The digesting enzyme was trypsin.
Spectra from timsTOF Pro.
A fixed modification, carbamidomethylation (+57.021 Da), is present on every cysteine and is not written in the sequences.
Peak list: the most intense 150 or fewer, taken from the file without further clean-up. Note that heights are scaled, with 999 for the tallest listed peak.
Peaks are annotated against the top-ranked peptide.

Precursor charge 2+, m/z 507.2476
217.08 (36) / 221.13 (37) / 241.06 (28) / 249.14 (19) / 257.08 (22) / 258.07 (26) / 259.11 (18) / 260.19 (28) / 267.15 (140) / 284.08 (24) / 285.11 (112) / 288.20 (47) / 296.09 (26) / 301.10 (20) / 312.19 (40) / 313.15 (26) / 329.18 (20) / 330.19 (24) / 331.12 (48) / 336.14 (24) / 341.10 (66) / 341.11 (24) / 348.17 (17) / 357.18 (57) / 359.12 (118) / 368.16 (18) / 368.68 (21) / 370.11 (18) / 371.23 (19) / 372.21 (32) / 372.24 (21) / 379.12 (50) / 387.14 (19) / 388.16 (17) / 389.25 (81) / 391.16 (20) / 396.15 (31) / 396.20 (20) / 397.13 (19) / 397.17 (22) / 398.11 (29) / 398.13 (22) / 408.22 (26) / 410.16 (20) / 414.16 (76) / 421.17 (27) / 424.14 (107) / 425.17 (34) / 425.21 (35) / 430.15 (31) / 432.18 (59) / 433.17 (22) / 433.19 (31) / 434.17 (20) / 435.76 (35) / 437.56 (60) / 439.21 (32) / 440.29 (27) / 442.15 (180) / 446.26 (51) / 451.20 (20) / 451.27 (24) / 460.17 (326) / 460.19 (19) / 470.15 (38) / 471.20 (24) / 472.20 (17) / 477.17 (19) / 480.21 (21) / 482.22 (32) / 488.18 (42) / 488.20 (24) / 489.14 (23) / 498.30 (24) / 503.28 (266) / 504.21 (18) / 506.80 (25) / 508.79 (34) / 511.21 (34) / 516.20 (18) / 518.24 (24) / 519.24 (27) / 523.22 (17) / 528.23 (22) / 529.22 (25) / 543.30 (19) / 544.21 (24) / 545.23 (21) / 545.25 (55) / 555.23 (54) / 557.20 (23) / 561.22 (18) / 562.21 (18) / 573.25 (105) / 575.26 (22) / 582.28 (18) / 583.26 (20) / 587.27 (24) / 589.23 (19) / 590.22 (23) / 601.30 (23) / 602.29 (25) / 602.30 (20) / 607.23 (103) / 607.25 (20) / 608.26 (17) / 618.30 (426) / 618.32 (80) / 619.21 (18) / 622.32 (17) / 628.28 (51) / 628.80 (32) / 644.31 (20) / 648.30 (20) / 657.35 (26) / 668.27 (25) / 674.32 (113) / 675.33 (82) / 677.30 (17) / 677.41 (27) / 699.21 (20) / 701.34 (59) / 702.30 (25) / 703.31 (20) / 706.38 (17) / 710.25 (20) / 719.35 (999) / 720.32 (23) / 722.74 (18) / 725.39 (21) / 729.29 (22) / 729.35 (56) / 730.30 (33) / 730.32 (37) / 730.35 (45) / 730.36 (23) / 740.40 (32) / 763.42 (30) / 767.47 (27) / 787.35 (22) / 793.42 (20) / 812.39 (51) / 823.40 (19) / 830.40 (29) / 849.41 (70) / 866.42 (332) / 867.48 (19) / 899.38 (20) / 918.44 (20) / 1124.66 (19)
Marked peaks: 260.19 [y2+ +IK], 389.25 [y3+ +E], 446.26 [y4+ +G], 503.28 [y5+ +G], 618.30 [y6+ +D], 719.35 [y7+ +T], 866.42 [y8+ +F], 371.23 [y3-H2O+], 372.21 [y3-NH3+], 701.34 [y7-H2O+], 849.41 [y8-NH3+], 607.25 [b6-H2O+], 267.15 [a2+], 217.08 [int. TD], 331.12 [int. TDGG], 357.18 [int. GGEI], 421.17 [int. FTDG]
ID: FFTDGGEIK
Confidence in the match: 0.99
Formula: C47H68N10O15 | Error: -5.8 ppm | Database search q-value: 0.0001 | Order not fixed by the main ion series: I8-K9